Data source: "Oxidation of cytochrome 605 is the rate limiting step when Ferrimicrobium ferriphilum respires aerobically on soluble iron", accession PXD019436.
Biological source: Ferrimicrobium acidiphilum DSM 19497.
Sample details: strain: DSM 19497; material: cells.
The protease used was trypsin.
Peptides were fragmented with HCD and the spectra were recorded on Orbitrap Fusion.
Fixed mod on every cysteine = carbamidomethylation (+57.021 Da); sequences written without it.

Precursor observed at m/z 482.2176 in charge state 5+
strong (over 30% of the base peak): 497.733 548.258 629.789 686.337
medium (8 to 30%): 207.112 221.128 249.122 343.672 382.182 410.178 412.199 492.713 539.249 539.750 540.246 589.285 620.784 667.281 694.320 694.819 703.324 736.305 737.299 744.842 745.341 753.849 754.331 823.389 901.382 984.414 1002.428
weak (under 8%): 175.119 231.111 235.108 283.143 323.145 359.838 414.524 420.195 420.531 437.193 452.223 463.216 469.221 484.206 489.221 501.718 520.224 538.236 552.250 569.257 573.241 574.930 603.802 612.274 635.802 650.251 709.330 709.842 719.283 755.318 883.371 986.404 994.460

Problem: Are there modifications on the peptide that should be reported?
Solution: Negative.

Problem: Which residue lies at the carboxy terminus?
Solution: Residue: arginine (R).

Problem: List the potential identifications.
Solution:
1) NAHNTESFTFYTGNHPHNYR (prob. 99%)

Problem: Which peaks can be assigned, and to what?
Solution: 175.119 y1, 452.223 y3, 589.285 y4, 686.337 y5, 343.672 y5++, 823.389 y6, 412.199 y6++, 469.221 y7++, 994.460 y8, 497.733 y8++, 548.258 y9++, 629.789 y10++, 420.195 y10+++, 703.324 y11++, 753.849 y12++, 323.145 b3, 437.193 b4, 538.236 b5, 667.281 b6, 901.382 b8, 1002.428 b9, 501.718 b9++, 489.221 y8-NH3++, 539.249 y9-H2O++, 539.750 y9-NH3++, 620.784 y10-H2O++, 694.320 y11-H2O++, 744.842 y12-H2O++, 745.341 y12-NH3++, 520.224 b5-H2O, 650.251 b6-NH3, 736.305 b7-H2O, 883.371 b8-H2O, 984.414 b9-H2O, 492.713 b9-H2O++, 207.112 internal-SF-CO, 221.128 internal-FT-CO, 231.111 internal-FT-H2O, 235.108 internal-SF, 249.122 internal-FT, 410.178 internal-TGNH, 420.531 y10+++ iso1, 694.819 y11-H2O++ iso1